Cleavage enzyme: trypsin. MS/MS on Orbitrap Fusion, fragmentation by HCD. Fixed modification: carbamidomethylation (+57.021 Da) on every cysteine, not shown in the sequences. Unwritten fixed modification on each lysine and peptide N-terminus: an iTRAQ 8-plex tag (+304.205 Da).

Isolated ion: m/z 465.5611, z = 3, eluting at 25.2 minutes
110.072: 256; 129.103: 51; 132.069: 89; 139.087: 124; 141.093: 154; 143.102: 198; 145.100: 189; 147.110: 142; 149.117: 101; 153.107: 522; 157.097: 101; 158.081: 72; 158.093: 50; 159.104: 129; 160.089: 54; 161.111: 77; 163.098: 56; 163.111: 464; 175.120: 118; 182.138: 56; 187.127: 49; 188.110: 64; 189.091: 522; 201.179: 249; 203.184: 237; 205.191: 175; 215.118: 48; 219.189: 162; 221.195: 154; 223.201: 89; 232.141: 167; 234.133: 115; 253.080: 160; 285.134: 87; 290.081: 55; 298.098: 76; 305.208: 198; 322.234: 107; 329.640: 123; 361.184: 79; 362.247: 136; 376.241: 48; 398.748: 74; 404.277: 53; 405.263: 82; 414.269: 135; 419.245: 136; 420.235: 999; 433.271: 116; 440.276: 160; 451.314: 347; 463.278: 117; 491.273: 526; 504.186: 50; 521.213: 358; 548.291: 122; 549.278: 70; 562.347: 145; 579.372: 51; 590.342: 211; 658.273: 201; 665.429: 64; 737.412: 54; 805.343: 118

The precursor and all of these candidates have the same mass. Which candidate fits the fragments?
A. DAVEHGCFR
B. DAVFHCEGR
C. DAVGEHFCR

B
Match counts for b and y ions: 5 for A, 11 for B and 5 for C.

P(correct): 99%
Peak annotations:
- 420.24: b1
- 491.27: b2
- 521.21: y4
- 110.07: immonium H
- 590.34: b3
- 658.27: y5
- 232.14: y2
- 562.35: a3
- 329.64: y5++
- 175.12: y1
- 805.34: y6
- 463.28: a2
- 361.18: y3
- 737.41: b4
- 504.19: y4-NH3
- 158.09: y1-NH3